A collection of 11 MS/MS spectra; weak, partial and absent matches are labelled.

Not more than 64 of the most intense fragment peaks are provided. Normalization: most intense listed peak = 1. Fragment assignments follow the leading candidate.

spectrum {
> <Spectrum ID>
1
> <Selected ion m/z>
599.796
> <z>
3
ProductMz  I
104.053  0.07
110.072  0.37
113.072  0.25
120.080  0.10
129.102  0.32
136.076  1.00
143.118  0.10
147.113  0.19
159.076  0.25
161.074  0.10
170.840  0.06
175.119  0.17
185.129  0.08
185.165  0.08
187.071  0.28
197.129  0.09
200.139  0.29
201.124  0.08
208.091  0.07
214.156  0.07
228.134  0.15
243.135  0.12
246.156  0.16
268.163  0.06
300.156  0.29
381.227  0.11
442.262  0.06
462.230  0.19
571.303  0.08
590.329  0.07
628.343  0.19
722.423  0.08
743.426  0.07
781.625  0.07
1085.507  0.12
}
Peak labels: none
Top candidate: unassigned
Neutral mass: 1796.366 Da

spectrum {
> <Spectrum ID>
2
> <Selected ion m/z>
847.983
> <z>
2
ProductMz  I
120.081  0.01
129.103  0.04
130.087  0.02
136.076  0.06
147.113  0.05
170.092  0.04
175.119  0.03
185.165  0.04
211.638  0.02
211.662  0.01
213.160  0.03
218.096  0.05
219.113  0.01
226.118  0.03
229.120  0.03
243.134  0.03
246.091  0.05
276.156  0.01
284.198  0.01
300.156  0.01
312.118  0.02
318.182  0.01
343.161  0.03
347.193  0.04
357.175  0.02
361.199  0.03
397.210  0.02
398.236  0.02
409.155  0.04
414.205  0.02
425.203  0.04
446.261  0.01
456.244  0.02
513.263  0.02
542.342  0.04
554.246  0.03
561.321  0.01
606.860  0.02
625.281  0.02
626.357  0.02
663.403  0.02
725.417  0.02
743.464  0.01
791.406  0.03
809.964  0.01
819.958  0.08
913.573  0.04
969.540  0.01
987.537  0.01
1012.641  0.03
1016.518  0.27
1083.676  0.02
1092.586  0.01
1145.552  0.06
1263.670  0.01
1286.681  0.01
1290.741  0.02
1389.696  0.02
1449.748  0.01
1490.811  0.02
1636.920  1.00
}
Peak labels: none
Top candidate: not identified
Neutral mass: 1693.951 Da

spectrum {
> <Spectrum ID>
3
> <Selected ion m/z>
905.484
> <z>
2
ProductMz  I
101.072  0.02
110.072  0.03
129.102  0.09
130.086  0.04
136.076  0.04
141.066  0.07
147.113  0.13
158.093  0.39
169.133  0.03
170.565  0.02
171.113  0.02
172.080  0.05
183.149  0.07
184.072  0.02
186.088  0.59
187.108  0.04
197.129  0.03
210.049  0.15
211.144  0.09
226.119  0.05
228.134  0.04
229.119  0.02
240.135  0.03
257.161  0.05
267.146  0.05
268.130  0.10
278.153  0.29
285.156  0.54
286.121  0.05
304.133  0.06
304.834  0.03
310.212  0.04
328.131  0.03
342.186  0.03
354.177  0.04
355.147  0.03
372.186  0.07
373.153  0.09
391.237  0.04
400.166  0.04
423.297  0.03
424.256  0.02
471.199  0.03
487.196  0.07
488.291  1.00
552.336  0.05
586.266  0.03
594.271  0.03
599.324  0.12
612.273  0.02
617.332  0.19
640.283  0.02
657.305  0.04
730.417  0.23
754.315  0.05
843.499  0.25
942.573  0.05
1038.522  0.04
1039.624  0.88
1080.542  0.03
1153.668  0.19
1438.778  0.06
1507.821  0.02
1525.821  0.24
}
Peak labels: none
Top candidate: unassigned
Neutral mass: 1808.953 Da

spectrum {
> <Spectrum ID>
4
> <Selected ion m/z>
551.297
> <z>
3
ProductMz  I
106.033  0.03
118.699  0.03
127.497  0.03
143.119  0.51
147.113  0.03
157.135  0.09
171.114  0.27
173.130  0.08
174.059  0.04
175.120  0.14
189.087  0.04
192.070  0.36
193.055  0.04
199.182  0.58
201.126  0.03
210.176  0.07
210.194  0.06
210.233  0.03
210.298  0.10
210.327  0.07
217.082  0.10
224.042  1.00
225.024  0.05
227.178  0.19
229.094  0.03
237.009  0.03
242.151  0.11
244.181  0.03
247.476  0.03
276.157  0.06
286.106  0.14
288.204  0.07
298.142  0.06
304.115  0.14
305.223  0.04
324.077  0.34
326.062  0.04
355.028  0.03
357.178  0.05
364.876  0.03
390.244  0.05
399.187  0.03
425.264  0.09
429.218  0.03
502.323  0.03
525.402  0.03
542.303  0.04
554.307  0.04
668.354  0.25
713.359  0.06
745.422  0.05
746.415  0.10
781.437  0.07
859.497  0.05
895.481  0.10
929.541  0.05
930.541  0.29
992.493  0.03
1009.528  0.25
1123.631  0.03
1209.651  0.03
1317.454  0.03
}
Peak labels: none
Top candidate: no reliable match
Neutral mass: 1650.869 Da

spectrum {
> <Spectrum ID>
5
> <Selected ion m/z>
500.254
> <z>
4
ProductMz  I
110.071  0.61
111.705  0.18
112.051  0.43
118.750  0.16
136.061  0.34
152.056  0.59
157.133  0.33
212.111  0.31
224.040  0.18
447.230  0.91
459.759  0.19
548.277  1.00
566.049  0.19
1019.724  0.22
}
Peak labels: 447.23 -> y4+, 548.28 -> y5+ +T, 459.76 -> b9++, 110.07 -> Imm-H
Top candidate: RVLGQLHGGPSSCSATGTNR - toss-up
Neutral mass: 1996.987 Da

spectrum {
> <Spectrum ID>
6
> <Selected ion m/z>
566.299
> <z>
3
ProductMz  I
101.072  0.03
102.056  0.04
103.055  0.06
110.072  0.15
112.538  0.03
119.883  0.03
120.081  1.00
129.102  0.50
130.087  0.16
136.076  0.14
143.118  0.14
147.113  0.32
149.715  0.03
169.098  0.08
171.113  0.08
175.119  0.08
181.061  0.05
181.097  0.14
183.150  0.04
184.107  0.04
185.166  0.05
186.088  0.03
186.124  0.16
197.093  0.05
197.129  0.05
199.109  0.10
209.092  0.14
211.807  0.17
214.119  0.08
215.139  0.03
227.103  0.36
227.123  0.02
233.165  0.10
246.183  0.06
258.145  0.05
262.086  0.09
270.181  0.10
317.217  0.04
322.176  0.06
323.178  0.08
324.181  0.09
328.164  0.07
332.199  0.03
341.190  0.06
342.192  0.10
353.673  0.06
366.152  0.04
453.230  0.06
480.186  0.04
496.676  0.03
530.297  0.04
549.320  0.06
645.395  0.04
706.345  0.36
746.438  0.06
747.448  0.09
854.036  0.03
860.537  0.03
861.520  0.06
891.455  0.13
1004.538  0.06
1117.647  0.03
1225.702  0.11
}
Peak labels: none
Top candidate: no peptide assigned
Neutral mass: 1695.875 Da

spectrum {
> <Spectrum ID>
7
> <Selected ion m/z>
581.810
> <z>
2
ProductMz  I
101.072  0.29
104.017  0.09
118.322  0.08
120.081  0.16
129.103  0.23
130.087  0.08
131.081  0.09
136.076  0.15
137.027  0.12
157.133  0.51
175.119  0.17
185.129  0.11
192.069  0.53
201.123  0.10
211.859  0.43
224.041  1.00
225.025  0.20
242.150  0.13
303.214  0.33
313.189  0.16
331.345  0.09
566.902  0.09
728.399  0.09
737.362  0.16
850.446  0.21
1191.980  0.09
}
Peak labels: none
Top candidate: no confident match
Neutral mass: 1161.605 Da

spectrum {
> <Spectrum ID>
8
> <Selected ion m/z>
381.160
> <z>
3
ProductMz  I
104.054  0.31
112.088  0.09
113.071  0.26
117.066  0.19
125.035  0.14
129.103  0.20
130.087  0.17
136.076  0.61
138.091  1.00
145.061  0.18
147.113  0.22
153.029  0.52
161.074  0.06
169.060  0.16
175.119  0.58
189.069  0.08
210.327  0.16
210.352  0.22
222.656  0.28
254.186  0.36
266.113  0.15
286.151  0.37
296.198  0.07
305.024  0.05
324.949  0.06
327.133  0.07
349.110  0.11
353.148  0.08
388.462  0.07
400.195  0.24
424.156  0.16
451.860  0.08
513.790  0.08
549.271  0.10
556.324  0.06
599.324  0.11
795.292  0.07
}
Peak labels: none
Top candidate: unidentified
Neutral mass: 1140.458 Da

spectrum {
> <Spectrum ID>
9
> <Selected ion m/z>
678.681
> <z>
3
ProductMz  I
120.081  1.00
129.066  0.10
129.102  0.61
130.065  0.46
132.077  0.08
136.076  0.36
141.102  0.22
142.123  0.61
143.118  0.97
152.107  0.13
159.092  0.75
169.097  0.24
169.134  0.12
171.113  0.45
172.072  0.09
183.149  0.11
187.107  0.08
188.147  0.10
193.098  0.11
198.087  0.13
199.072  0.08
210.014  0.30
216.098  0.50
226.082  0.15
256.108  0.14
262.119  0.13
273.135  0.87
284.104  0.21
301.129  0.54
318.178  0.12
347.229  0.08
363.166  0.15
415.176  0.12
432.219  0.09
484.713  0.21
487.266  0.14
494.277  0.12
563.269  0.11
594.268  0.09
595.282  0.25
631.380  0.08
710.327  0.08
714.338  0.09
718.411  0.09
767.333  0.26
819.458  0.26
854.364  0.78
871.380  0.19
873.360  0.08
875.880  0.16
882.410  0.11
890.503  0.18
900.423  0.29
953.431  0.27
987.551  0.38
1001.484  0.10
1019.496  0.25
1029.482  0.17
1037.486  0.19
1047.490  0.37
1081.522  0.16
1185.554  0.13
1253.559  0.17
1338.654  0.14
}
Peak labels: 347.23 -> y3+ +SIK, 631.38 -> y6+ +GNL, 718.41 -> y7+ +S, 819.46 -> y8+ +T, 890.50 -> y9+ +A, 987.55 -> y10+ +P, 494.28 -> y10++, 714.34 -> b6+, 900.42 -> b7+ +W, 1047.49 -> b8+ +F, 129.10 -> y1-H2O+, 882.41 -> b7-H2O+, 1029.48 -> b8-H2O+, 1019.50 -> a8+, 120.08 -> Imm-F, 159.09 -> Imm-W
Top candidate: ELAERDWFPATSGNLSIK - very likely
Matched intensity: 30%; Backbone bonds with an ion: 8 of 17; Neutral mass: 2033.021 Da; Order not fixed by the main ion series: E1-D6, G13-L15, S16-K18

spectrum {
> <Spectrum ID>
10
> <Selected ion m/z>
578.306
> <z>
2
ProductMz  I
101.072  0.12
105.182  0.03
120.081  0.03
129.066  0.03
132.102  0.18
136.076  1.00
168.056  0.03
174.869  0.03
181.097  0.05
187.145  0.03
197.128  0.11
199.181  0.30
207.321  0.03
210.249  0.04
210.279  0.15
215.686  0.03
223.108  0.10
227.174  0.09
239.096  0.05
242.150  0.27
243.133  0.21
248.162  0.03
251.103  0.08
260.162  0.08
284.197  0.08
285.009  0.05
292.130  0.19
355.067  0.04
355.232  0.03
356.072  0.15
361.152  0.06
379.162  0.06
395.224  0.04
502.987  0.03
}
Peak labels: 132.10 -> y1+ +L, 260.16 -> y2+ +Q, 227.17 -> b2+ +LL, 284.20 -> b3+ +G, 355.23 -> b4+ +A, 242.15 -> y2-H2O+, 243.13 -> y2-NH3+, 199.18 -> a2+, 129.07 -> internal-GA, 223.11 -> internal-SY-CO, 251.10 -> internal-SY, 292.13 -> internal-YQ, 361.15 -> internal-YQS-H2O, 379.16 -> internal-YQS, 101.07 -> Imm-Q, 136.08 -> Imm-Y
Top candidate: LLGAYQSYQL - likely
Neutral mass: 1154.597 Da

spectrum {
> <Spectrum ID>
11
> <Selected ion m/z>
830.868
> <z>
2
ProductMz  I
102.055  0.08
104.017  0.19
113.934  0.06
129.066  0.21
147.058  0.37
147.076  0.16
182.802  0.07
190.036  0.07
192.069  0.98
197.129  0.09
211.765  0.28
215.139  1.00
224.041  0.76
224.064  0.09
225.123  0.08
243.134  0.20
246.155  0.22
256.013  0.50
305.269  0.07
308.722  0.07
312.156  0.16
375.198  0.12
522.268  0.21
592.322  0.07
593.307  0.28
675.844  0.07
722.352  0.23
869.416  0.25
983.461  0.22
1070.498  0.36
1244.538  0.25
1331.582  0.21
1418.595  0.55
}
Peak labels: none
Top candidate: no peptide assigned
Neutral mass: 1659.721 Da

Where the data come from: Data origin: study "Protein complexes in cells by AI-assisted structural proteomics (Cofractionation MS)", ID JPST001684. Taxon: Bacillus subtilis subsp. subtilis str. 168. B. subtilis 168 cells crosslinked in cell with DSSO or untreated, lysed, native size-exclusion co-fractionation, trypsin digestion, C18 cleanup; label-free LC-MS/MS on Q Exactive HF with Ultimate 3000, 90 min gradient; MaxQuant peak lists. Proteolytic enzyme: trypsin.